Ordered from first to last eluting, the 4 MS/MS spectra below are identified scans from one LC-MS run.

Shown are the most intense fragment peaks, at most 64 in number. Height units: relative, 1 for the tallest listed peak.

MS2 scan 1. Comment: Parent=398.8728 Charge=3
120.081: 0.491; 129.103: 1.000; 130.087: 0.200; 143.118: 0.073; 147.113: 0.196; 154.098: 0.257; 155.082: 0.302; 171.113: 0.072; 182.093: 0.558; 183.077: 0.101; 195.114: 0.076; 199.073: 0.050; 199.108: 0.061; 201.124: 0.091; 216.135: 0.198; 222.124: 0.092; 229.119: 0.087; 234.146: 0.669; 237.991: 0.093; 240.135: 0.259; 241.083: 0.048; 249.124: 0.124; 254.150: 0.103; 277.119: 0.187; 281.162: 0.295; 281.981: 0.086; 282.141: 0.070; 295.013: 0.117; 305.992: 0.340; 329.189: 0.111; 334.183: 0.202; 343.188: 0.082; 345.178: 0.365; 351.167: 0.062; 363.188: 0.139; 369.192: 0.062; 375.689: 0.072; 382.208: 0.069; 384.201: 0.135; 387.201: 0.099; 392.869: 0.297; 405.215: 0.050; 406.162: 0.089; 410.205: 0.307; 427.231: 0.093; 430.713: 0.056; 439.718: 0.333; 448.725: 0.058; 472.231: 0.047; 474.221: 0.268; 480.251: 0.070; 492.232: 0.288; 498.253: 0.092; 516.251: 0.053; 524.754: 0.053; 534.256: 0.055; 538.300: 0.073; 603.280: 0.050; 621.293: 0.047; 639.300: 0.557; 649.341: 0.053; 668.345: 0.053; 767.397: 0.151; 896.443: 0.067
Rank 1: QAVEKFEESK
Estimated probability: 99%
Formula: C52H83N13O19
Calculated monoisotopic mass: 1193.5928 Da
Fragment assignments: {"120.08": "Imm-F", "129.10": "y1-H2O", "130.09": "y1-NH3", "143.12": "internal AV-CO", "147.11": "y1", "171.11": "internal AV", "182.09": "b2-H2O", "183.08": "b2-NH3", "201.12": "internal VE-CO", "216.14": "y2-H2O", "229.12": "internal VE", "234.15": "y2", "249.12": "internal FE-CO", "277.12": "internal FE", "281.16": "b3-H2O", "343.19": "b6-H2O 2+", "345.18": "y3-H2O", "363.19": "y3", "375.69": "y6-NH3 2+", "384.20": "y6 2+", "387.20": "internal EKF-H2O", "392.87": "parent-H2O 3+", "405.22": "internal EKF", "406.16": "internal FEE", "410.21": "b4-H2O", "439.72": "y7-H2O 2+", "448.73": "y7 2+", "472.23": "b8-H2O 2+", "474.22": "y4-H2O", "492.23": "y4", "498.25": "y8 2+", "524.75": "b9 2+", "534.26": "internal EKFE", "538.30": "b5-H2O", "621.29": "y5-H2O", "639.30": "y5", "767.40": "y6", "896.44": "y7"}

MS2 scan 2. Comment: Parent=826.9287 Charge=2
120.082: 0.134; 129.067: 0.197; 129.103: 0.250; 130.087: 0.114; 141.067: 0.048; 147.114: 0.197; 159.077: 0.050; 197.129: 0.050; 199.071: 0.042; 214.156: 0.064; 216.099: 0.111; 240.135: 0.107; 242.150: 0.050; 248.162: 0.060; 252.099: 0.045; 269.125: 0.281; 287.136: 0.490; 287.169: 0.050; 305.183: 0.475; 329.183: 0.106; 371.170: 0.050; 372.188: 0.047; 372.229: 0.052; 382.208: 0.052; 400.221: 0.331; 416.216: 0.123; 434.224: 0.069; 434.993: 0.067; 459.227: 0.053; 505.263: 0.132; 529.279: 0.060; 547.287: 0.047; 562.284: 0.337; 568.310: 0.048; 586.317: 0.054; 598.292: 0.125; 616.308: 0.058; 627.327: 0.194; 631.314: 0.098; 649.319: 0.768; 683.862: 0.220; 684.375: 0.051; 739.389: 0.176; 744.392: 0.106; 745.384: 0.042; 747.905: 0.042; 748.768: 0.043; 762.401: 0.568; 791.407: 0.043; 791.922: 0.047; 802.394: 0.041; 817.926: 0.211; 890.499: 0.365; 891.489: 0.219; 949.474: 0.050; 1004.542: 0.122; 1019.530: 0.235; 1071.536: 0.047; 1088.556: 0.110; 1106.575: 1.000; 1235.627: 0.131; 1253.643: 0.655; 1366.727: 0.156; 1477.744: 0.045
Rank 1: ASQLFSEKISGAEGTK
Estimated probability: 99%
Formula: C71H117N19O26
Calculated monoisotopic mass: 1651.8417 Da
Fragment assignments: {"120.08": "Imm-F", "129.07": "internal GA", "129.10": "y1-H2O", "130.09": "y1-NH3", "141.07": "b2-H2O", "147.11": "y1", "159.08": "b2", "214.16": "internal QL-CO", "216.10": "internal SQ", "242.15": "internal QL", "248.16": "y2", "269.13": "b3-H2O", "287.14": "b3", "287.17": "y3-H2O", "305.18": "y3", "329.18": "internal SQL", "382.21": "b4-H2O", "400.22": "b4", "416.22": "y4-H2O", "434.22": "y4", "505.26": "y5", "529.28": "b5-H2O", "547.29": "b5", "562.28": "y6", "616.31": "b6-H2O", "627.33": "y12 2+", "631.31": "y7-H2O", "649.32": "y7", "683.86": "y13 2+", "739.39": "y14-NH3 2+", "744.39": "y8-H2O", "762.40": "y8", "791.41": "y15 2+", "817.93": "parent-H2O 2+", "890.50": "y9", "1004.54": "b9", "1088.56": "y11-H2O", "1106.58": "y11", "1235.63": "y12-H2O", "1253.64": "y12", "1366.73": "y13"}

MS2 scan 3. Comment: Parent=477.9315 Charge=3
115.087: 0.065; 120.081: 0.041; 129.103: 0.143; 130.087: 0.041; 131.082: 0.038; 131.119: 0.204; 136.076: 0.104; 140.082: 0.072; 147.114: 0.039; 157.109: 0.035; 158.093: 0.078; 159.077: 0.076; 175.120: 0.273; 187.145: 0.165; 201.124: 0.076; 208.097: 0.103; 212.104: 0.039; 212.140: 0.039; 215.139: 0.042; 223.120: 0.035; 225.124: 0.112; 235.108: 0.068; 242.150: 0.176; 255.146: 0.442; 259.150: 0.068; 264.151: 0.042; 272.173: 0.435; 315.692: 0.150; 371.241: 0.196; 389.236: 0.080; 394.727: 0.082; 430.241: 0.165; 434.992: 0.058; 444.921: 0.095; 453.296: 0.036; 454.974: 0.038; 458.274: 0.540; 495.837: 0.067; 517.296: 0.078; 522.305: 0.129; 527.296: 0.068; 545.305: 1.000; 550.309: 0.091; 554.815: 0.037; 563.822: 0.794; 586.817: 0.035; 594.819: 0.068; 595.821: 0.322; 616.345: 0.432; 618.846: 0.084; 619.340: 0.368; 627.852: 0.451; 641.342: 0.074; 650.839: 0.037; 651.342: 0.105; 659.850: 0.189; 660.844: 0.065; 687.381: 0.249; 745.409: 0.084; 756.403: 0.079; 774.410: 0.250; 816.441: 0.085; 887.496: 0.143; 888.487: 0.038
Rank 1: LQM[Oxidation]RISAASSVPR
Estimated probability: 99%
Formula: C59H106N20O19S
Calculated monoisotopic mass: 1430.7664 Da
Fragment assignments: {"131.08": "internal SA-CO", "157.11": "y1-H2O", "158.09": "y1-NH3", "159.08": "internal SA", "175.12": "y1", "201.12": "internal IS", "225.12": "b2-NH3", "242.15": "b2", "255.15": "y2-NH3", "264.15": "y5-H2O 2+", "272.17": "y2", "371.24": "y3", "458.27": "y4", "522.31": "y10 2+", "527.30": "y5-H2O", "545.31": "y5", "563.82": "y11-CH4SO 2+", "586.82": "y11-H2O 2+", "595.82": "y11 2+", "616.35": "y6", "627.85": "y12-CH4SO 2+", "641.34": "b5-NH3", "650.84": "y12-H2O 2+", "651.34": "y12-NH3 2+", "659.85": "y12 2+", "687.38": "y7", "745.41": "b6", "756.40": "y8-H2O", "774.41": "y8", "816.44": "b7", "887.50": "y9"}

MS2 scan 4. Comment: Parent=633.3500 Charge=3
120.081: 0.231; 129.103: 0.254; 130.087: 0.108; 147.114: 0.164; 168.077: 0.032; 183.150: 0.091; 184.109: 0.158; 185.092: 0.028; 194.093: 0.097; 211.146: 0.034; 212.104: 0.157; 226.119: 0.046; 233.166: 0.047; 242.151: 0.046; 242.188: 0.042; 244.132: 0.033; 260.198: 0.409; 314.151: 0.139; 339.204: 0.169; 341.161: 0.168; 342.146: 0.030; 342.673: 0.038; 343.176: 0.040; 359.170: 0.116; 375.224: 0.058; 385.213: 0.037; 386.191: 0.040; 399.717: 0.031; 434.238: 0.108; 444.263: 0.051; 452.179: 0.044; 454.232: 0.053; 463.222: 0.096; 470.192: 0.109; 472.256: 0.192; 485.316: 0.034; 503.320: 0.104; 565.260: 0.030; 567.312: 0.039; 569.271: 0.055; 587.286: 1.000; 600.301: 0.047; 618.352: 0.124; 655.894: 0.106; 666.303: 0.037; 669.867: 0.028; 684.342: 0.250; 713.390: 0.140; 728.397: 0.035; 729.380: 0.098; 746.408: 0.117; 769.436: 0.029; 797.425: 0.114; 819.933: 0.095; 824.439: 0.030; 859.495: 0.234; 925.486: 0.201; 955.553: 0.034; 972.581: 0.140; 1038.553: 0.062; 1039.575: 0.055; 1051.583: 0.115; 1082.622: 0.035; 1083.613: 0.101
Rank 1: [Gln->pyro-Glu]-QTFIDPLQLLQDKDLK
Estimated probability: 99%
Formula: C87H140N20O27
Calculated monoisotopic mass: 1897.0197 Da
Fragment assignments: {"120.08": "Imm-F", "129.10": "y1-H2O", "130.09": "y1-NH3", "147.11": "y1", "185.09": "a2", "242.19": "y2-H2O", "260.20": "y2", "339.20": "internal PLQ", "342.15": "b3-H2O", "375.22": "y3", "454.23": "internal DPLQ", "485.32": "y4-H2O", "503.32": "y4", "618.35": "y5", "655.89": "y11 2+", "713.39": "y12 2+", "728.40": "y6-H2O", "729.38": "y6-NH3", "746.41": "y6", "819.93": "b14 2+", "859.50": "y7", "955.55": "y8-NH3", "972.58": "y8", "1082.62": "y9-H2O", "1083.61": "y9-NH3"}

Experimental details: The specimen is from Homo sapiens. Proteolysis: trypsin. Fragmentation = HCD.